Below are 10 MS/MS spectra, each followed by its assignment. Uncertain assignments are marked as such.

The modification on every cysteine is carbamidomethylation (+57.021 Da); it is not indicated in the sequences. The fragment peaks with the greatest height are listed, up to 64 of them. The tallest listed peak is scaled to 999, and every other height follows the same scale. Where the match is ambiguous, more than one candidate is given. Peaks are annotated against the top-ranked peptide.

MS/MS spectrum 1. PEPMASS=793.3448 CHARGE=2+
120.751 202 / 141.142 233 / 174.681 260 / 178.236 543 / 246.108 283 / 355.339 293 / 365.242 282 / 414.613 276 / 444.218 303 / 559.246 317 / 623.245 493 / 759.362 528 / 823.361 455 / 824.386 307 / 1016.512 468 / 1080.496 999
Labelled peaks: 623.245 y5; 823.361 y7 +TV; 1080.496 y10 +GSI; 246.108 b3 +TSG; 444.218 y4-CH4SO; 559.246 y5-CH4SO; 759.362 y7-CH4SO
Candidate sequences: {"TSGMEGSITVN[Deamidated]GM[Oxidation]ER": "moderate, 80%", "none of these": "very weak, 20%"}

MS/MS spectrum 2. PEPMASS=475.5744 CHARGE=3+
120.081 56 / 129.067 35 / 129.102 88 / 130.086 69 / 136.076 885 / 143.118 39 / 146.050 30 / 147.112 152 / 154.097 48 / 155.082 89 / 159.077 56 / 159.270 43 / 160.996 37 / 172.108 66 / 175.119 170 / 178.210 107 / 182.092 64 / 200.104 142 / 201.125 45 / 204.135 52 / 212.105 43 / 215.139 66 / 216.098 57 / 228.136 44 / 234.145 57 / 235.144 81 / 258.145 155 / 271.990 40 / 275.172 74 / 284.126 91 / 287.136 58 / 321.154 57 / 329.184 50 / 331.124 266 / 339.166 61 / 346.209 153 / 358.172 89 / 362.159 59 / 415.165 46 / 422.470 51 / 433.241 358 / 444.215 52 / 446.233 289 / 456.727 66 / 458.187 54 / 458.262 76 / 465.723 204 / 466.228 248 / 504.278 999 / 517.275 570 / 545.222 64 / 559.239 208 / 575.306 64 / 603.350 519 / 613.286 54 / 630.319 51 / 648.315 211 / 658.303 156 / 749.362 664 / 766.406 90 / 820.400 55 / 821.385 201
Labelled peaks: 147.112 y1 +K; 275.172 y2 +Q; 346.209 y3 +A; 433.241 y4 +S; 504.278 y5 +A; 603.350 y6 +V; 766.406 y7 +Y; 216.098 b2 +TN; 331.124 b3 +D; 444.215 b4 +I; 559.239 b5 +D; 658.303 b6 +V; 129.102 y1-H2O; 130.086 y1-NH3; 258.145 y2-NH3; 329.184 y3-NH3; 159.077 internal AS; 172.108 internal AQ-CO; 200.104 internal AQ; 287.136 internal SAQ; 358.172 internal ASAQ; 458.187 internal NDID; 136.076 immonium Y
Candidate sequences: {"TNDIDVYVASAQK picked at isotope +1": "very strong, 99%"}

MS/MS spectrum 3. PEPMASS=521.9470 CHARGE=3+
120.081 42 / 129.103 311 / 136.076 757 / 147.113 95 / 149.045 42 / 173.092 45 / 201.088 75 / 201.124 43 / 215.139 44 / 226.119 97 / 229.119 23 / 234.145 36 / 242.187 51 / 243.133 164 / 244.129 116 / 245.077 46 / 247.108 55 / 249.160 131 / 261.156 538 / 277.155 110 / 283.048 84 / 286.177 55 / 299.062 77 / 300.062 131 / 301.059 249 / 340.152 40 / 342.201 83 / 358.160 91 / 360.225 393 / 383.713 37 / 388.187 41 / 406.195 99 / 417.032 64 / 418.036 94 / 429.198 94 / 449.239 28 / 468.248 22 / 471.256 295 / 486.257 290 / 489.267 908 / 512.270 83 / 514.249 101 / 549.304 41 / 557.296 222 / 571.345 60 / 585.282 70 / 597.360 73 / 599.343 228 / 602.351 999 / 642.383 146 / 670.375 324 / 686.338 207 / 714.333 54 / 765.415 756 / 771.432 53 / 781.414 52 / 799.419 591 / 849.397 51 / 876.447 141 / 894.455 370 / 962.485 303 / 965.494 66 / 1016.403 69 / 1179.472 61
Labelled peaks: 147.113 y1 +K; 261.156 y2 +N; 360.225 y3 +V; 489.267 y4 +E; 602.351 y5 +L; 765.415 y6 +Y; 894.455 y7 +E; 965.494 y8 +A; 242.187 b2 +IK; 486.257 b4 +ED; 599.343 b5 +L; 670.375 b6 +A; 799.419 b7 +E; 962.485 b8 +Y; 129.103 y1-H2O; 244.129 y2-NH3; 471.256 y4-H2O; 876.447 y7-H2O; 468.248 b4-H2O; 781.414 b7-H2O; 571.345 a5; 642.383 a6; 173.092 internal AE-CO; 201.088 internal AE; 201.124 internal DL-CO; 215.139 internal LE-CO; 229.119 internal DL; 243.133 internal LE; 245.077 internal ED; 249.160 internal YL-CO; 277.155 internal YL; 340.152 internal EDL-H2O; 342.201 internal LEV; 358.160 internal EDL; 388.187 internal EYL-H2O; 406.195 internal EYL; 429.198 internal EDLA; 136.076 immonium Y
Candidate sequences: {"IKEDLAEYLEVNK": "very strong, 99%"}

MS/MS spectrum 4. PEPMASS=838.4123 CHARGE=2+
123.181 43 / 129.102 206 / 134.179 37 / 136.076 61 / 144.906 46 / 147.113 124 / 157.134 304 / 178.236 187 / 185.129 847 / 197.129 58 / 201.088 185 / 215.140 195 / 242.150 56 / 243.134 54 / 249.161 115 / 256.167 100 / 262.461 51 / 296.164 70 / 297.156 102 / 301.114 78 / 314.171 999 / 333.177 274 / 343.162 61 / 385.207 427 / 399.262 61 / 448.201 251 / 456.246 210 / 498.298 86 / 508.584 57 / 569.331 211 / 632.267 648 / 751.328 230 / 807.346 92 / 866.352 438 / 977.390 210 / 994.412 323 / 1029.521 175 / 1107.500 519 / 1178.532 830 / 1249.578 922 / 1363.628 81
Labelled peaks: 147.113 y1 +K; 333.177 y3 +GE; 448.201 y4 +D; 751.328 y6 +TW[Oxidation]; 866.352 y7 +D; 994.412 y8 +Q; 1107.500 y9 +L; 1178.532 y10 +A; 1249.578 y11 +A; 185.129 b2 +IA; 314.171 b3 +E; 498.298 b5 +IA; 569.331 b6 +A; 129.102 y1-H2O; 632.267 y5-H2O; 977.390 y8-NH3; 296.164 b3-H2O; 157.134 a2; 201.088 internal AE; 215.140 internal EI-CO; 242.150 internal LQ; 243.134 internal EI; 256.167 internal IAA; 385.207 internal AEIA
Candidate sequences: {"IAEIAALQDTW[Oxidation]DGEK": "moderate, 75%", "none of these": "very weak, 25%"}

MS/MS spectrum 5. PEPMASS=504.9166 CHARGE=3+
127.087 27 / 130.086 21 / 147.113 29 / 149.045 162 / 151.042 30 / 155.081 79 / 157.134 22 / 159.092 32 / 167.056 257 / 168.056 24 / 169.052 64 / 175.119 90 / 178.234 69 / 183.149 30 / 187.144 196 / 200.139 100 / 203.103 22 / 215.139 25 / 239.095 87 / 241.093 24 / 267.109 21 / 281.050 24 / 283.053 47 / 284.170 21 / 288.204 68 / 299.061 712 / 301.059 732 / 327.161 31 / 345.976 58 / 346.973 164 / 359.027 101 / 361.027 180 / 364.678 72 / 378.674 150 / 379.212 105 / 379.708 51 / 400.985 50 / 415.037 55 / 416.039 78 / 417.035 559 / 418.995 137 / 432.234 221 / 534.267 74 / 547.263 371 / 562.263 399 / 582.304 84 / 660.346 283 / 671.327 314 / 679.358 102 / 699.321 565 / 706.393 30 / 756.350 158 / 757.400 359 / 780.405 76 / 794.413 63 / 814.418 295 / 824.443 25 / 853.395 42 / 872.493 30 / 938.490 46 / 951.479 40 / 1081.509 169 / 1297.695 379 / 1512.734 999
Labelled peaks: 175.119 y1 +R; 432.234 y3 +AW; 547.263 y4 +D; 660.346 y5 +L; 757.400 y6 +P; 814.418 y7 +G; 951.479 y8 +H; 562.263 b4; 699.321 b5 +H; 756.350 b6 +G; 378.674 b6(2+); 853.395 b7 +P; 1081.509 b9 +LD; 534.267 a4; 671.327 a5; 1512.734 prec; 159.092 immonium W
Candidate sequences: {"YRP[Oxidation]EHGPLDAWR": "moderate, 70%", "none of these": "very weak, 30%"}

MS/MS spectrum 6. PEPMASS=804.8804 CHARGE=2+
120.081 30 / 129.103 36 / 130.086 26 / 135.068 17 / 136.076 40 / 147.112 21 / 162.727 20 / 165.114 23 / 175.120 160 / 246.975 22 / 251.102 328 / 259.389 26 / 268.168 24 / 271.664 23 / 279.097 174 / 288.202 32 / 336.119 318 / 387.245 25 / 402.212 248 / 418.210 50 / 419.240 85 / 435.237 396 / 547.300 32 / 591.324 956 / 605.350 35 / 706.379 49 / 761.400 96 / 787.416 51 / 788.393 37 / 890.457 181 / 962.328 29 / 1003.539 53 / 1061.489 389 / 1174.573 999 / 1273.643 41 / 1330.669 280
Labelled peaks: 175.120 y1 +R; 435.237 y3 +PY; 605.350 y5 +GI; 706.379 y6 +T; 1061.489 y9 +N[Ammonia-loss]EE; 1174.573 y10 +L; 1273.643 y11 +V; 1330.669 y12 +G; 279.097 b2 +DY; 336.119 b3 +G; 418.210 y3-NH3; 251.102 a2; 268.168 internal GIP; 136.076 immonium Y
Candidate sequences: {"DYGVLN[Ammonia-loss]EETGIPYR": "moderate, 70%", "none of these": "very weak, 30%"}

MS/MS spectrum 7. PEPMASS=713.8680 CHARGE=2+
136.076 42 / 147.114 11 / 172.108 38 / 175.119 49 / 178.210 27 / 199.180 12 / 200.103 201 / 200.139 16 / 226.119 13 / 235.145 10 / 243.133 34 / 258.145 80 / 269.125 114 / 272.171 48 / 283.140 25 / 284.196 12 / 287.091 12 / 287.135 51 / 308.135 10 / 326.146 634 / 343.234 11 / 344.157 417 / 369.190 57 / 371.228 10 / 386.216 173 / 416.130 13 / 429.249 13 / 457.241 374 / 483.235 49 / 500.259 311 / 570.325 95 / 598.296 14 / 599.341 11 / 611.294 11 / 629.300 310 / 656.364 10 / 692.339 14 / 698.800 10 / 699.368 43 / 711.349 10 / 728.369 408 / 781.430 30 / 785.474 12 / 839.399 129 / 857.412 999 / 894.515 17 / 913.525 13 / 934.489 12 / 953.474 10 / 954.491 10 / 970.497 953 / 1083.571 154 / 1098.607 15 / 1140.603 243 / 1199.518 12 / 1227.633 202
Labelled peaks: 175.119 y1 +R; 386.216 y3 +PN; 500.259 y4 +N; 629.300 y5 +E; 728.369 y6 +V; 857.412 y7 +E; 970.497 y8 +I; 1083.571 y9 +L; 1140.603 y10 +G; 1227.633 y11 +S; 200.103 b2 +[Carbamyl]-GV; 287.135 b3 +S; 344.157 b4 +G; 457.241 b5 +L; 570.325 b6 +I; 699.368 b7 +E; 369.190 y3-NH3; 483.235 y4-NH3; 611.294 y5-H2O; 711.349 y6-NH3; 839.399 y7-H2O; 953.474 y8-NH3; 269.125 b3-H2O; 326.146 b4-H2O; 172.108 a2; 429.249 a5; 243.133 internal IE; 258.145 internal SGL; 284.196 internal GLI; 371.228 internal SGLI
Candidate sequences: {"[Carbamyl]-GVSGLIEVENPNR": "strong, 90%"}

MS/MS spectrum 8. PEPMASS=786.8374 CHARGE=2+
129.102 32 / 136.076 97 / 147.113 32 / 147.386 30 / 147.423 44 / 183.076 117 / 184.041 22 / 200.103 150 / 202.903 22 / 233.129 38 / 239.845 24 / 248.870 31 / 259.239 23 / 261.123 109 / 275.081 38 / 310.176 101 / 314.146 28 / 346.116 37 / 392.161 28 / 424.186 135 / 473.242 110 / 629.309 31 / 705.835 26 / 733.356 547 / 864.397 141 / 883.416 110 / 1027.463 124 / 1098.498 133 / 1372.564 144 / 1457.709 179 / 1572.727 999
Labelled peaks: 147.113 y1 +K; 310.176 y2 +Y; 473.242 y3 +Y; 733.356 y5 +PY; 864.397 y6 +M; 1027.463 y7 +Y; 1098.498 y8 +A; 1372.564 y10 +NC; 200.103 b2 +AQ; 314.146 b3 +N; 129.102 y1-H2O; 424.186 y6-NH3(2+); 183.076 b2-NH3; 233.129 internal PY-CO; 261.123 internal PY; 275.081 internal NC; 346.116 internal NCA; 392.161 internal YMP; 136.076 immonium Y
Candidate sequences: {"AQNCAYMPYYYK picked at isotope +1": "very strong, 99%"}

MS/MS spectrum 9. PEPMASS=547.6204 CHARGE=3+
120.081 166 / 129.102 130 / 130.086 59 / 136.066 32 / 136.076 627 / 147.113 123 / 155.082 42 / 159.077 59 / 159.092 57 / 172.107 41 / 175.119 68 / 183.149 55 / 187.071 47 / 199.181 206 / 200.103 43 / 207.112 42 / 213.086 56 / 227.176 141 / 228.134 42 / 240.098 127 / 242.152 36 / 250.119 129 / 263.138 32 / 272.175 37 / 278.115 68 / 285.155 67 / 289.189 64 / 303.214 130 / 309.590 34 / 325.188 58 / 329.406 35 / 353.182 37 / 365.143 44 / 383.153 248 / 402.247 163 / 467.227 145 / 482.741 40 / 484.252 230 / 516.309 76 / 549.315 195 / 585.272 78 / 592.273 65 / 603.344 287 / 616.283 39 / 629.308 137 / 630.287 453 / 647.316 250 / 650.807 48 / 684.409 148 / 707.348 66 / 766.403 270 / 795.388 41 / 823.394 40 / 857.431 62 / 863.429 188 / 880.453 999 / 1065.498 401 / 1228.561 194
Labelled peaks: 147.113 y1 +K; 289.189 y3 +AA; 516.309 y5 +NI; 603.344 y6 +S; 766.403 y7 +Y; 880.453 y8 +N; 200.103 b2 +QA; 484.252 b5 +GLN; 647.316 b6 +Y; 129.102 y1-H2O; 130.086 y1-NH3; 863.429 y8-NH3; 240.098 b3-NH3; 353.182 b4-NH3; 467.227 b5-NH3; 629.308 b6-H2O; 630.287 b6-NH3; 172.107 a2; 228.134 internal LN; 242.152 internal AGL; 250.119 internal NY-CO; 278.115 internal NY; 285.155 internal GLN; 365.143 internal NYS; 136.076 immonium Y
Candidate sequences: {"QAGLNYINYSNIAAK picked at isotope +1": "very strong, 99%"}

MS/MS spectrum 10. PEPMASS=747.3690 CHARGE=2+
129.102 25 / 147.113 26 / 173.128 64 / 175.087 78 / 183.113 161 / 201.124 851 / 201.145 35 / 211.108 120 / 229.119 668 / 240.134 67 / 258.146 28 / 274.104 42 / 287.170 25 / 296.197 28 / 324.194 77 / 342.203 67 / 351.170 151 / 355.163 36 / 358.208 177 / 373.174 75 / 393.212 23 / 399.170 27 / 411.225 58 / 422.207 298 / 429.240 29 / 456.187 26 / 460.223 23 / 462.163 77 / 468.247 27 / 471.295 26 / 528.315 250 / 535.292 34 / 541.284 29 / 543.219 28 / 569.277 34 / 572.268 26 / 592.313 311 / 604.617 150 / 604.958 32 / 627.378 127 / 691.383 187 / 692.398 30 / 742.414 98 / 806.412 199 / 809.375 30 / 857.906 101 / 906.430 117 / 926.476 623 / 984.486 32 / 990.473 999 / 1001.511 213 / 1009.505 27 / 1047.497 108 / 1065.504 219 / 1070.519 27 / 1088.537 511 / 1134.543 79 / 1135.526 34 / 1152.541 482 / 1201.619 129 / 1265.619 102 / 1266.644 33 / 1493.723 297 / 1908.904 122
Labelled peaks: 147.113 y1 +K; 351.170 y3 +GM[Oxidation]; 422.207 y4 +A; 535.292 y5 +I; 592.313 y6 +G; 691.383 y7 +V; 806.412 y8 +D; 1065.504 y10 +GW[Oxidation]; 1152.541 y11 +S; 1265.619 y12 +I; 229.119 b2 +EV; 342.203 b3 +I; 429.240 b4 +S; 129.102 y1-H2O; 287.170 y3-CH4SO; 358.208 y4-CH4SO; 471.295 y5-CH4SO; 528.315 y6-CH4SO; 742.414 y8-CH4SO; 990.473 y9-H2O; 1001.511 y10-CH4SO; 1047.497 y10-H2O; 1088.537 y11-CH4SO; 1201.619 y12-CH4SO; 211.108 b2-H2O; 324.194 b3-H2O; 411.225 b4-H2O; 468.247 b5-H2O; 201.124 a2; 1493.723 prec; 240.134 internal ISG-H2O; 258.146 internal ISG; 460.223 internal ISGW[Oxidation]; 462.163 internal SGW[Oxidation]D
Candidate sequences: {"EVISGW[Oxidation]DVGIAGM[Oxidation]K": "moderate, 75%", "none of these": "very weak, 25%"}

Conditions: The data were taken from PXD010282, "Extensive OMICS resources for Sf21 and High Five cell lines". Species listed for the study: Spodoptera frugiperda and Trichoplusia ni. The digestion used trypsin. Where isotope peaks gave a fragment's charge, it was converted to its singly charged m/z.